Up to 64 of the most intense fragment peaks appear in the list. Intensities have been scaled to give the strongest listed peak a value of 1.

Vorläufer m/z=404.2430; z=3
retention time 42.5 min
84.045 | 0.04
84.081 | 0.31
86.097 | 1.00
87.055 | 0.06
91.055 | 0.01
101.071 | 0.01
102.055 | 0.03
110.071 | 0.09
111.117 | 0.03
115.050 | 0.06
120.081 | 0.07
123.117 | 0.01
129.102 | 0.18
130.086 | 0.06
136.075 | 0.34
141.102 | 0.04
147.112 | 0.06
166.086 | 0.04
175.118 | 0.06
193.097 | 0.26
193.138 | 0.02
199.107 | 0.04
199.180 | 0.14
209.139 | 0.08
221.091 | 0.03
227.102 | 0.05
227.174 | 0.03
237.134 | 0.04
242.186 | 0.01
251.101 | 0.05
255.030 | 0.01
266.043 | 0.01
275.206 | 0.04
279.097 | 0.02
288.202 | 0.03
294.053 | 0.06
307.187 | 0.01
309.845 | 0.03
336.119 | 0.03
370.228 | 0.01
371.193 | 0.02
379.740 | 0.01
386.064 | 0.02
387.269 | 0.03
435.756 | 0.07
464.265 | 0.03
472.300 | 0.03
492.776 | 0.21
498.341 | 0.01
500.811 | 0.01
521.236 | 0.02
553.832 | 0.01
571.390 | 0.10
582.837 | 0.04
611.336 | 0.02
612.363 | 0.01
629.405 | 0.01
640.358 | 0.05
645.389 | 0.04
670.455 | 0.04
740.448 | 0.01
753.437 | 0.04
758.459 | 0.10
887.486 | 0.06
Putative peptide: ILPEEK[+114.0429]VLR (prob. 0.99)
Modifications: a diglycine remnant of ubiquitin on K6; Precursor mass error: -0.8 ppm; Share of listed intensity explained: 36%; Protein match: DNA-directed RNA polymerase I subunit RPA1 (Polr1a, O35134); Taxon: Mus musculus
Interpreted peaks:
y1	175.12
y2	288.20
y3	387.27
y4	629.41
y6	887.49
y7 2+	492.78
b2	227.17
a2	199.18
immonium E-H2O	84.05
immonium L/I	86.10
immonium E	102.06

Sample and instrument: The analysed material came from Mus musculus. Sample details: material: macrophages; treatment: vehicle (PBS); extract: K-ε-GG ubiquitin remnant peptide enrichment. Peptides were generated by digestion with trypsin. Recorded with HCD fragmentation (instrument: Q Exactive).